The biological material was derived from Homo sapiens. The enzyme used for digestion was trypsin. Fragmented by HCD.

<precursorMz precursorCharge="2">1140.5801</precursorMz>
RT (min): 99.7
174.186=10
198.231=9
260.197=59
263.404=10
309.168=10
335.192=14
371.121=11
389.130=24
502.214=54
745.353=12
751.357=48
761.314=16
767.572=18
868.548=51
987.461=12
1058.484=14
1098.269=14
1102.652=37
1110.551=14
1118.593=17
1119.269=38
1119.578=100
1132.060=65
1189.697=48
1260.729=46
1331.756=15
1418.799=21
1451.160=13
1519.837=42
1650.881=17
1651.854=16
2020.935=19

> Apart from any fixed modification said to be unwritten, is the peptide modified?
Yes - carbamylation on the N-terminus.

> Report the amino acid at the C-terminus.
Lysine, K.

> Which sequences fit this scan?
[Carbamyl]-ESELQMTSAASPHPGLLLDLK, 0.99

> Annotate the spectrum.
1132.060 is parent-NH3++, 260.197 is y2, 502.214 is b4, 868.548 is y8, 1189.697 is y11, 1260.729 is y12, 1519.837 is y15, 1102.652 is y10, 389.130 is b3, 1418.799 is y14, 2020.935 is b19, 1650.881 is y16, 761.314 is b6, 1331.756 is y13, 371.121 is b3-H2O

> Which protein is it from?
Zinc finger protein 106 (ZNF106, Q9H2Y7), residues 651 to 671.

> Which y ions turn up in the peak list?
y2, y8, y10, y11, y12, y13, y14, y15 and y16.